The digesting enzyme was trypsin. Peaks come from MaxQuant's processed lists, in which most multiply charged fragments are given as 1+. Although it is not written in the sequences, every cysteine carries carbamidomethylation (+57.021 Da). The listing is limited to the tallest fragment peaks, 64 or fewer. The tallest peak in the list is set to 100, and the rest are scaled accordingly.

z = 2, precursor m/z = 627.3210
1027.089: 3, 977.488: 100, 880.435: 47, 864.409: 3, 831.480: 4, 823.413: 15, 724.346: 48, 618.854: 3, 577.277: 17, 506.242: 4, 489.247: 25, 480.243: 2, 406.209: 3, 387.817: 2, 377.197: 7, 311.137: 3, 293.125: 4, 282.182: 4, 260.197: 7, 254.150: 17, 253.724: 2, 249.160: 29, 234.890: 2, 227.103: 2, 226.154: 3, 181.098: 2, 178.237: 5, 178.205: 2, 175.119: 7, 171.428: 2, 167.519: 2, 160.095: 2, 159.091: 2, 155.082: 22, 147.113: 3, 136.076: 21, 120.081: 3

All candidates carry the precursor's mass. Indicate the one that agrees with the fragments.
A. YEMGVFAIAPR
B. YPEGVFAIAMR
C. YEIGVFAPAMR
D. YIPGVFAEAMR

YIPGVFAEAMR, choice D. Matched ions (b and y): 1 for A, 2 for B, 2 for C and 9 for D.

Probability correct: 99%
Fragment annotation: y1 +R (175.119) | y3 +AM (377.197) | y4 +E (506.242) | y5 +A (577.277) | y6 +F (724.346) | y7 +V (823.413) | y8 +G (880.435) | y9 +P (977.488) | y9^2 (489.247) | y9-18^2 (480.243) | a2 (249.160) | internal PG (155.082) | internal PGV (254.150) | immonium F (120.081) | immonium Y (136.076)